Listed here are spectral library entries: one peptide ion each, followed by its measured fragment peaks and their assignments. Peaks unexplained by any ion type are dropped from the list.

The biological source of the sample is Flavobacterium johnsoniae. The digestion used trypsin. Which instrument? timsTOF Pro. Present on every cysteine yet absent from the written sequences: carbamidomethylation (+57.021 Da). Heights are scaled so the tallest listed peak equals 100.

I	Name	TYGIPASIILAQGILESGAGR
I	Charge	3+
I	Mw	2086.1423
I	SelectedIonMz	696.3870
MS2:
mass_to_charge:689.3600 ab:100 assignment:y7
mass_to_charge:859.4630 ab:86 assignment:y9
mass_to_charge:407.2300 ab:61 assignment:a4
mass_to_charge:987.5140 ab:36 assignment:y10
mass_to_charge:803.4390 ab:32 assignment:b8
mass_to_charge:576.2720 ab:31 assignment:y6
mass_to_charge:1058.5730 ab:30 assignment:y11
mass_to_charge:322.1390 ab:26 assignment:b3
mass_to_charge:447.2350 ab:25 assignment:y5
mass_to_charge:482.2950 ab:23 assignment:int. PASII
mass_to_charge:1029.5920 ab:16 assignment:b10
mass_to_charge:360.2030 ab:14 assignment:y4
mass_to_charge:435.2300 ab:14 assignment:b4
mass_to_charge:369.2140 ab:13 assignment:int. IPAS
mass_to_charge:785.4110 ab:10 assignment:b8-H2O
mass_to_charge:1041.5160 ab:10 assignment:y11-NH3
mass_to_charge:1285.7100 ab:10 assignment:b13
mass_to_charge:237.1210 ab:9 assignment:a2
Confidence: very high

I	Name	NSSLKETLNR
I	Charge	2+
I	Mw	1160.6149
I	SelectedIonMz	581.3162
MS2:
mass_to_charge:1161.6240 ab:100 assignment:p
mass_to_charge:760.4350 ab:16 assignment:y6
mass_to_charge:1047.5780 ab:8 assignment:y9
mass_to_charge:632.3320 ab:8 assignment:y5
mass_to_charge:873.4850 ab:4 assignment:b8
mass_to_charge:503.2940 ab:3 assignment:y4
mass_to_charge:572.3110 ab:2 assignment:p-H2O 2+
mass_to_charge:384.1840 ab:2 assignment:b4-H2O
mass_to_charge:659.3360 ab:2 assignment:b6
mass_to_charge:641.3130 ab:1 assignment:b6-H2O
Confidence: very high